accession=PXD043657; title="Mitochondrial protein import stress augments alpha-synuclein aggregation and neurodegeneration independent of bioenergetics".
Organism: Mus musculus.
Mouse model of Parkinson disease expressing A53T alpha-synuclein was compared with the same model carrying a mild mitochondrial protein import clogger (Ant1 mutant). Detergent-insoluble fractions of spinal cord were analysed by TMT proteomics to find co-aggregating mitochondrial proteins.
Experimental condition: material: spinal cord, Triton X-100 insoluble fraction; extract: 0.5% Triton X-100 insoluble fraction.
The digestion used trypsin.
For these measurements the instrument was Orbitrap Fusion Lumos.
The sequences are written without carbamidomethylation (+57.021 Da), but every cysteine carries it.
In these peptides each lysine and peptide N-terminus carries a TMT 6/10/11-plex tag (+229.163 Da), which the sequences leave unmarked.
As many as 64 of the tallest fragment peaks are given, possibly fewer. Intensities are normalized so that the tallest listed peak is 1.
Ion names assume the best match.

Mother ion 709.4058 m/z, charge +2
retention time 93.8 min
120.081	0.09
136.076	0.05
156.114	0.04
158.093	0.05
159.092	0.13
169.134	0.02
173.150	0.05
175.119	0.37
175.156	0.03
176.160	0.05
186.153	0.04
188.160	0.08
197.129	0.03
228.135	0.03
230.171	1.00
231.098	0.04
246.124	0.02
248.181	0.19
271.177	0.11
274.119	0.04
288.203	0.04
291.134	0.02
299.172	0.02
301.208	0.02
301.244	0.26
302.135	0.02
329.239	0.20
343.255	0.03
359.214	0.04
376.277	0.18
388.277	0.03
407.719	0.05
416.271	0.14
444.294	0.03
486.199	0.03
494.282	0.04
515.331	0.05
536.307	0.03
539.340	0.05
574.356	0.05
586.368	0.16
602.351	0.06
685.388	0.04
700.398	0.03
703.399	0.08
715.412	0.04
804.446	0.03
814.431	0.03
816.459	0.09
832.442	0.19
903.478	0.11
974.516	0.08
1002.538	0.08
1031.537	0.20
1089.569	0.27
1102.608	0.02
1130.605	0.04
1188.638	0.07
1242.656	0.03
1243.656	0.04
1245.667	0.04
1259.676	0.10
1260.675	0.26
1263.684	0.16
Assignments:
175.119: y1 +R
288.203: y2 +I
444.294: y4 +GV
515.331: y5 +A
586.368: y6 +A
715.412: y7 +E
816.459: y8 +T
1002.538: y9 +W
1089.569: y10 +S
329.239: b1 +V
416.271: b2 +S
602.351: b3 +W
703.399: b4 +T
832.442: b5 +E
903.478: b6 +A
974.516: b7 +A
1031.537: b8 +G
1130.605: b9 +V
158.093: y1-NH3
271.177: y2-NH3
685.388: b4-H2O
814.431: b5-H2O
301.244: a1
388.277: a2
574.356: a3
804.446: a5
1102.608: a9
700.398: precursor-H2O^2
228.135: int AGV
231.098: int TE
246.124: int SW-CO
274.119: int SW
299.172: int AAGV
302.135: int TEA
159.092: immonium W
230.171: whole tag
Putative peptide: VSWTEAAGVIR (99%)
Elemental formula: C61[13C]4H105N16[15N]O18
Error: +3.0 ppm
Protein's organism: Mus musculus
Neutral mass: 1416.797 Da
Order not shown by the fragments: none